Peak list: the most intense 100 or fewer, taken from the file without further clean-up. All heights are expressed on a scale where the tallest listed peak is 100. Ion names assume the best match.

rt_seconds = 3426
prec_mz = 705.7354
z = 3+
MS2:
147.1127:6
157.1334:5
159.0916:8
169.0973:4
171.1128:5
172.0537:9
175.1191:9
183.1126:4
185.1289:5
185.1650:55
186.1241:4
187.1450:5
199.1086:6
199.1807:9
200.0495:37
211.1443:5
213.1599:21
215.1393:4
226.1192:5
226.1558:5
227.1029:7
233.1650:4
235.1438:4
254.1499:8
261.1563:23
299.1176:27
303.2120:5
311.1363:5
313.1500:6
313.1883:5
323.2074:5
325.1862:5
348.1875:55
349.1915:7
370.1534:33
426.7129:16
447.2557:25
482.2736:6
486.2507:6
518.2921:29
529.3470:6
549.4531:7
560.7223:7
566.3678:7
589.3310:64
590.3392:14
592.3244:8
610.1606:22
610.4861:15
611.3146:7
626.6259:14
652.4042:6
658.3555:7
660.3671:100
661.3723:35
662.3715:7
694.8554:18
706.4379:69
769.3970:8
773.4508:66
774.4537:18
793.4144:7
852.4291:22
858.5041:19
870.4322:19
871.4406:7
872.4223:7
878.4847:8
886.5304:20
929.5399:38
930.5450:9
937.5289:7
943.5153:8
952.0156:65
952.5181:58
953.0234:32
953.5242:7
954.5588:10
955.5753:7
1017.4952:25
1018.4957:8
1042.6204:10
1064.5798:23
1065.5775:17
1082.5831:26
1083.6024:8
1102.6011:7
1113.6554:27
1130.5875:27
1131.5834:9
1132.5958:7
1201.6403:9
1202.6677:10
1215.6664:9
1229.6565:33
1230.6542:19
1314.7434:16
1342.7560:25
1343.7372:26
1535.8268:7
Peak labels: 147.1127 = y1+; 157.1334 = IA-CO internal; 171.1128 = AV internal; 185.1289 = IA internal; 185.1650 = a2+; 186.1241 = y2-H2O+; 211.1443 = LP internal; 213.1599 = b2+; 261.1563 = y3+; 313.1883 = AAAV internal; 348.1875 = y4+; 349.1915 = y4+ isotope; 447.2557 = y5+; 482.2736 = LPDR internal; 518.2921 = y6+; 589.3310 = y7+; 590.3392 = y7+ isotope; 611.3146 = PDRIE internal; 660.3671 = y8+; 661.3723 = y8+ isotope; 662.3715 = y8+ 2nd isotope; 773.4508 = y9+; 774.4537 = y9+ isotope; 886.5304 = y10+; 952.0156 = y19++; 952.5181 = y19++ isotope; 953.0234 = y19++ 2nd isotope; 953.5242 = y19++ 3rd isotope; 1064.5798 = b10-H2O+; 1065.5775 = b10-H2O+ isotope; 1082.5831 = b10+; 1229.6565 = b11+; 1230.6542 = b11+ isotope
Potential peptides:
1. VLPDRIETGTFLIAAAVSGGK | almost certain
Cleavages seen: 11 of 20; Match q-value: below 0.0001; Measured neutral mass: 2114.184 Da; Stretches of unproven order: V1-L2, P3-T10

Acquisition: Cleavage enzyme: trypsin. Mass spectrometer Q Exactive HF, fragmentation HCD.